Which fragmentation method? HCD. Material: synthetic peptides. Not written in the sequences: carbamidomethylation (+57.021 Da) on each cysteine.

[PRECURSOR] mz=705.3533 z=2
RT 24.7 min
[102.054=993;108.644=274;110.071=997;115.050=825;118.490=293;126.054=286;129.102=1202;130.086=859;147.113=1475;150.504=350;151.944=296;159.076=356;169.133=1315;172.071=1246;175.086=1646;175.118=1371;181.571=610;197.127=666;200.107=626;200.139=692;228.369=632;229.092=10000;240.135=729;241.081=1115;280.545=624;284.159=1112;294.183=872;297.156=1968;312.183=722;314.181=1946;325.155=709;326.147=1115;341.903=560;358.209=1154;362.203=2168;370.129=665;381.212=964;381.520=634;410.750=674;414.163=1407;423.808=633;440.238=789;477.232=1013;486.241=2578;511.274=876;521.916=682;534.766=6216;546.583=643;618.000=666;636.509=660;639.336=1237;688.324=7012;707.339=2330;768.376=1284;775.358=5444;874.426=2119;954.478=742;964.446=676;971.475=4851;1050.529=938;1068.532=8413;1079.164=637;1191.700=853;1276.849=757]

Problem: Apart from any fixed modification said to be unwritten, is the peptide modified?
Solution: Nope.

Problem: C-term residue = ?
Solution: It is lysine (K).

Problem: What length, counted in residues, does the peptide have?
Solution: 15 residues in total.

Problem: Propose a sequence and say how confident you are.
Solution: GGNLPPVSPNDSGAK - 99%

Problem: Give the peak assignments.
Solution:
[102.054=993 [unknown];108.644=274 [unknown];110.071=997 [unknown];115.050=825 [b2];118.490=293 [unknown];126.054=286 [unknown];129.102=1202 [y1-H2O];130.086=859 [y1-NH3];147.113=1475 [y1];150.504=350 [unknown];151.944=296 [unknown];159.076=356 [unknown];169.133=1315 [int. PV-CO];172.071=1246 [int. GN];175.086=1646 [unknown];175.118=1371 [unknown];181.571=610 [unknown];197.127=666 [int. PV];200.107=626 [unknown];200.139=692 [y2-H2O];228.369=632 [unknown];229.092=10000 [b3];240.135=729 [unknown];241.081=1115 [unknown];280.545=624 [unknown];284.159=1112 [int. PVS];294.183=872 [int. PPV];297.156=1968 [unknown];312.183=722 [unknown];314.181=1946 [unknown];325.155=709 [unknown];326.147=1115 [unknown];341.903=560 [unknown];358.209=1154 [unknown];362.203=2168 [y4];370.129=665 [unknown];381.212=964 [int. PPVS];381.520=634 [unknown];410.750=674 [unknown];414.163=1407 [int. SPND];423.808=633 [unknown];440.238=789 [unknown];477.232=1013 [y5];486.241=2578 [y10++];511.274=876 [unknown];521.916=682 [unknown];534.766=6216 [y11++];546.583=643 [unknown];618.000=666 [unknown];636.509=660 [unknown];639.336=1237 [unknown];688.324=7012 [y7];707.339=2330 [unknown];768.376=1284 [unknown];775.358=5444 [y8];874.426=2119 [y9];954.478=742 [unknown];964.446=676 [unknown];971.475=4851 [y10];1050.529=938 [y11-H2O];1068.532=8413 [y11];1079.164=637 [unknown];1191.700=853 [unknown];1276.849=757 [unknown]]

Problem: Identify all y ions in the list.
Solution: y1, y4, y5, y7, y8, y9, y10 and y11.